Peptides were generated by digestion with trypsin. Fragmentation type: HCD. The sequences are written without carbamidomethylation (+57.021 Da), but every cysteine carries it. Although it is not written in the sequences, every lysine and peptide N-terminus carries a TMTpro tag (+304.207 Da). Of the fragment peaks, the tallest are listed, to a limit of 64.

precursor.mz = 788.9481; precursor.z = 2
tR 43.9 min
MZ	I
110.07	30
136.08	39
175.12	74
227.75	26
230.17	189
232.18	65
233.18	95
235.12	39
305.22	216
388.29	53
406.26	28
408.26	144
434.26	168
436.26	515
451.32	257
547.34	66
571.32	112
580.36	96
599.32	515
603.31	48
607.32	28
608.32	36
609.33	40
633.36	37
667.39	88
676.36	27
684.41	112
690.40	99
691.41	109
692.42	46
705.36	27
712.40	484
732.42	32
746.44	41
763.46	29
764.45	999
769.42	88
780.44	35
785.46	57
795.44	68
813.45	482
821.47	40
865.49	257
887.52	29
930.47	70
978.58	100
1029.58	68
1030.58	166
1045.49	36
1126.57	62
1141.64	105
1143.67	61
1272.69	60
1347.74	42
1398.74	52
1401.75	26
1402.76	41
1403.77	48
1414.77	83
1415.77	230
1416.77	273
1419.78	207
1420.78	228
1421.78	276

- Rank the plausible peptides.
  MYLTPSEK
Confidence: secure, 99%

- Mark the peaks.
  imm. Y	136.08
cleaved tag	305.22
a_1	408.26
b_1	436.26
y_1	451.32
y_7++	571.32
y_2	580.36
b_2	599.32
y_3	667.39
a_3	684.41
b_3	712.40
y_4-H2O	746.44
y_4	764.45
a_4	785.46
b_4-H2O	795.44
b_4	813.45
y_5	865.49
y_6	978.58
b_7	1126.57
y_7	1141.64

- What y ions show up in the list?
  y1, y2, y3, y4, y5, y6 and y7.

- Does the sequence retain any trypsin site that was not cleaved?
  Missed sites: 0.

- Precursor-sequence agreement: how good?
  m/z calculated: 788.9487. Resulting error: -0.7 ppm.

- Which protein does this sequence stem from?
  Cytoplasmic FMR1-interacting protein 1 (CYFIP1, Q7L576), residues 253 to 260; number of other genes with the same peptide: 1.